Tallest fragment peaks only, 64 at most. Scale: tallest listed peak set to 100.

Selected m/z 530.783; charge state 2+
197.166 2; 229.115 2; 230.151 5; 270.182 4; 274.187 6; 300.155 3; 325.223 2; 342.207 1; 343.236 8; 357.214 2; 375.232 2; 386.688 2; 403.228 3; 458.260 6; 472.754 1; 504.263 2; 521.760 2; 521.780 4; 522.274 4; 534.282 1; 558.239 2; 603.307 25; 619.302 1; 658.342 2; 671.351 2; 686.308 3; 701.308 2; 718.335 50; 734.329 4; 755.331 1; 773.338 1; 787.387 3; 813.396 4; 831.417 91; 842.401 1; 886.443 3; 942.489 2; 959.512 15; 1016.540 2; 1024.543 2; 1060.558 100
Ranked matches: {"TKLDAEEVR": "99%"}
Modified residues: none; Molecular formula: C44H77N13O17; Cleavages seen: 7 of 8; Protein match: Anion transporter (Amuc_0859, B2UQF7); Protein's organism: Akkermansia muciniphila; Observed mass: 1059.551 Da
What each peak is: 230.15 is b2; 274.19 is y2; 300.16 is internal LDA; 325.22 is b3-H2O; 343.24 is b3; 357.21 is internal KLD; 403.23 is y3; 458.26 is b4; 521.78 is p-H2O++; 522.27 is p-NH3++; 603.31 is y5; 658.34 is b6; 701.31 is y6-NH3; 718.34 is y6; 787.39 is b7; 813.40 is y7-H2O; 831.42 is y7; 886.44 is b8; 942.49 is y8-NH3; 959.51 is y8; 1060.56 is p

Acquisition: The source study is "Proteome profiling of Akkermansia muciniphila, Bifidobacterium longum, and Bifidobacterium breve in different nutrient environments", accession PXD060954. Material from Akkermansia muciniphila ATCC BAA-835 was analysed. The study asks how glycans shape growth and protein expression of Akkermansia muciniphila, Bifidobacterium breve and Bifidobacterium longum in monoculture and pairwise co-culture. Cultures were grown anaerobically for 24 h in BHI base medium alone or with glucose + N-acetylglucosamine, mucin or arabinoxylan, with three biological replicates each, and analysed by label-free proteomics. Experimental condition: strain: ATCC BAA-835; treatment: monoculture; medium: BHI base medium; material: cell pellet; time: 24 h. The digestion used trypsin. Instrument used: timsTOF Pro.